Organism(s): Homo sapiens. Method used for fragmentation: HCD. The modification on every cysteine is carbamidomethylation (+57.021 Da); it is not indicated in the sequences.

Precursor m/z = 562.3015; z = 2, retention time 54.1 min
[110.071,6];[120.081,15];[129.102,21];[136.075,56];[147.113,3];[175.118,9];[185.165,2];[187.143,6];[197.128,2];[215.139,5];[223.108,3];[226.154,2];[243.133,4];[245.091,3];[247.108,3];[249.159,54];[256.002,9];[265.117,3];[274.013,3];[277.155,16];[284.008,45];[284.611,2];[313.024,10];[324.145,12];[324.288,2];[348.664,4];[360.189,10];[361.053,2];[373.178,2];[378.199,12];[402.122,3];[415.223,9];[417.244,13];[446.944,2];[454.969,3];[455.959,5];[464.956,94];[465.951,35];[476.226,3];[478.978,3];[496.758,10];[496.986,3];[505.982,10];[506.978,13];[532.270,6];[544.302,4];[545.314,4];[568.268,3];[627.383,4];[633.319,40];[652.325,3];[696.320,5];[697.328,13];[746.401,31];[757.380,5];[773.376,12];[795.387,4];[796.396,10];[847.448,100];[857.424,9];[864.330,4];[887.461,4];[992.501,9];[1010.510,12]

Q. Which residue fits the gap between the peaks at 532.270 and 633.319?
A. Gap: 101.049 | Match: threonine (T) | Residue mass: 101.048

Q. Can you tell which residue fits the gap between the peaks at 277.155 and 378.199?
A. The spacing comes out at 101.044. That corresponds to threonine (T), residue mass 101.048.

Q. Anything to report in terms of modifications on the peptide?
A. No, none to report.

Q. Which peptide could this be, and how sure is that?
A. LYTLTDLER - almost certain

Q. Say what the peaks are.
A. imm. Y = 136.075, y1 = 175.118, int(TL-CO) = 187.143, int(TL-H2O) = 197.128, int(TL) = 215.139, int(LE) = 243.133, int(YT-H2O) = 247.108, a2 = 249.159, int(YT) = 265.117, b2 = 277.155, b3-H2O = 360.189, b3 = 378.199, y7-H2O 2+ = 415.223, y3 = 417.244, y8-H2O 2+ = 496.758, y4 = 532.270, y5 = 633.319, y6 = 746.401, y7 = 847.448, y8-H2O = 992.501, y8 = 1010.510

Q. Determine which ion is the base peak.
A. It is y7 at m/z 847.448: the last 7 residues (TLTDLER), charge 1+.